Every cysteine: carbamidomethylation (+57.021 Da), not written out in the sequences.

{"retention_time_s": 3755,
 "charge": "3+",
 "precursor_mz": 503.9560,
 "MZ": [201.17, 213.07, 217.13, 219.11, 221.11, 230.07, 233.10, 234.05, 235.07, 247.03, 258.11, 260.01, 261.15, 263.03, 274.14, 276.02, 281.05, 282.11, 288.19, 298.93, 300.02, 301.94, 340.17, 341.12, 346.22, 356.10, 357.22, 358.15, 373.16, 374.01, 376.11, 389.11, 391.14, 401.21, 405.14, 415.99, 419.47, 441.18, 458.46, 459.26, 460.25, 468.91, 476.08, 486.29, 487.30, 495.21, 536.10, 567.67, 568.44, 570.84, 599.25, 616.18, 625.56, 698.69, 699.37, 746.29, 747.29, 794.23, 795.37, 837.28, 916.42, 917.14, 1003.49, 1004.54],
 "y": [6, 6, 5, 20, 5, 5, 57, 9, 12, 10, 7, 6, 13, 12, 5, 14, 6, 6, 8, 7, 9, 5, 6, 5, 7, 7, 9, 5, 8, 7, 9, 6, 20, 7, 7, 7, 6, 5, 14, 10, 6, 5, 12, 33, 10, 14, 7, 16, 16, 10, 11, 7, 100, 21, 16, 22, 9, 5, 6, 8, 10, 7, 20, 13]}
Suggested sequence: LFDMSGLFK[Butyryl]IIR
Assignment confidence: 0.65
Neutral mass: 1508.846 Da
Labelled peaks:
ion	m/z
a2+	233.10
b2+	261.15
y2+	288.19
b3+	376.11
y3+	401.21
y7++	458.46
y9++	567.67
y4+	599.25
y10++	625.56
y11++	698.69
y5+	746.29
y5+ iso1	747.29
y7+	916.42
y8+	1003.49
y8+ iso1	1004.54

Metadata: Sample organism: Bacillus subtilis subsp. subtilis NCIB 3610 = ATCC 6051 = DSM 10. Conditions of this sample: strain: NCIB 3610; material: pellicle biofilm cells; time: 28 h. Digest: trypsin. Method used for fragmentation: HCD. MS2 resolution: low (0.5 m/z tolerance).